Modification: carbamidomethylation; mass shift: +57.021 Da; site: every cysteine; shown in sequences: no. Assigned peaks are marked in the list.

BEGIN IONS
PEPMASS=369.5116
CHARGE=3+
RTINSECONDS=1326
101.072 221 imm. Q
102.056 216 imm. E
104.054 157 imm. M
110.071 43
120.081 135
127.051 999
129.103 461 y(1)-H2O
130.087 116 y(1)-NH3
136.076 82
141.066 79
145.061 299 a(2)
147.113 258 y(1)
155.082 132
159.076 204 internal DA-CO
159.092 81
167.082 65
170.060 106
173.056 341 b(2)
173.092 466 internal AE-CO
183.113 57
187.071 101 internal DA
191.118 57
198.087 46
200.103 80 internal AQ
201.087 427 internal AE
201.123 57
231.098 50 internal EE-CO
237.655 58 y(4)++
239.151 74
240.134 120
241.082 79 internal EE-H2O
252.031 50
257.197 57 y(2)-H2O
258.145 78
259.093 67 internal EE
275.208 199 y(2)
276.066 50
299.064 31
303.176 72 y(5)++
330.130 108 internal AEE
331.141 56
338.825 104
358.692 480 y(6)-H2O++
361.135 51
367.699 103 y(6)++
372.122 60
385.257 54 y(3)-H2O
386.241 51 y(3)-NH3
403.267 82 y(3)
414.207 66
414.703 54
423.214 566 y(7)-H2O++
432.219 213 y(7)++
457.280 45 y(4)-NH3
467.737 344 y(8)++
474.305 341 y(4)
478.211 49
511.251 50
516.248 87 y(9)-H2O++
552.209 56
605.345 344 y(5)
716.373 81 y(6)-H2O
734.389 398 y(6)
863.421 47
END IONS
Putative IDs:
  GDAEEMAQKK (99%)
Chemical formula: C44H75N13O18S; Theoretical neutral mass: 1105.5074 Da; Error: +5.0 ppm; Share of listed intensity explained: 71%; Backbone bonds with an ion: 8 of 9; Organism: Homo sapiens; Observed mass: 1105.513 Da; Residues the ladder does not order: G1-D2

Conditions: Sample species: Homo sapiens. Sample details: material: colorectal tissue, microdissected cells (FFPE); clinical group: cancer. The digestion used trypsin. Fragmentation | HCD.